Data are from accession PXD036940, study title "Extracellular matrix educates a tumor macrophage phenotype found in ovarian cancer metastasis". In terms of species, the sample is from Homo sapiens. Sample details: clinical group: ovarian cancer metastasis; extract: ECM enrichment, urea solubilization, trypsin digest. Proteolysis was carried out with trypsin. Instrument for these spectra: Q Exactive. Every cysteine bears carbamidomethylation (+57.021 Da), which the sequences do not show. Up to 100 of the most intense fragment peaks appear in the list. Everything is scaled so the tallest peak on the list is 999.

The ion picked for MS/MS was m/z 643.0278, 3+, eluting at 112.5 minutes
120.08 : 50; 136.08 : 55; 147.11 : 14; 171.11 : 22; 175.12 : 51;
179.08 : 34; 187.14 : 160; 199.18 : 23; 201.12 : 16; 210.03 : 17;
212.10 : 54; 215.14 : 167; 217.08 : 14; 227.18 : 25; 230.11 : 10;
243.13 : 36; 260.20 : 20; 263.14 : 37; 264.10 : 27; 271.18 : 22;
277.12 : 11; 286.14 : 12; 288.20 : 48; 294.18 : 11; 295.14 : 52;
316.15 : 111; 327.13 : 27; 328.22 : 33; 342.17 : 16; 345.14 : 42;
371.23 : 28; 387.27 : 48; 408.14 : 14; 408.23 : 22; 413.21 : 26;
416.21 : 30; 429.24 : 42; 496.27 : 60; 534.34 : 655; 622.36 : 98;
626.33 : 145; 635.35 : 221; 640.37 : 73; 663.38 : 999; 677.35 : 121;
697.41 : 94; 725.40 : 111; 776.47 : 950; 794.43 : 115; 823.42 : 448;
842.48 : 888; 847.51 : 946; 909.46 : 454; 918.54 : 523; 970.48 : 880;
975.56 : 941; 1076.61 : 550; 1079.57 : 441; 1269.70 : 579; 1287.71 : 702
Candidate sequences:
#1 TLLGGPTPNTGAALEFVLR (99%)
PTMs: none
Precursor mass error: +2.1 ppm
Observed mass: 1926.062 Da
Peptide ends: one end was not made by the enzyme
Residues the ladder does not order: T1-L2, G4-T7, P8-N9
Interpreted peaks: 175.12 (y1 +R), 288.20 (y2 +L), 387.27 (y3 +V), 534.34 (y4 +F), 663.38 (y5 +E), 776.47 (y6 +L), 847.51 (y7 +A), 918.54 (y8 +A), 975.56 (y9 +G), 1076.61 (y10 +T), 1287.71 (y12 +PN), 215.14 (b2 +TL), 328.22 (b3 +L), 640.37 (b7), 271.18 (y2-NH3), 1269.70 (y12-H2O), 635.35 (y12-H2O^2), 622.36 (b7-H2O), 187.14 (a2), 171.11 (int(LG)), 199.18 (int(LL-CO)), 212.10 (int(PN)), 227.18 (int(LL)), 230.11 (int(TGA)), 243.13 (int(LE)), 277.12 (int(EF)), 120.08 (Imm-F)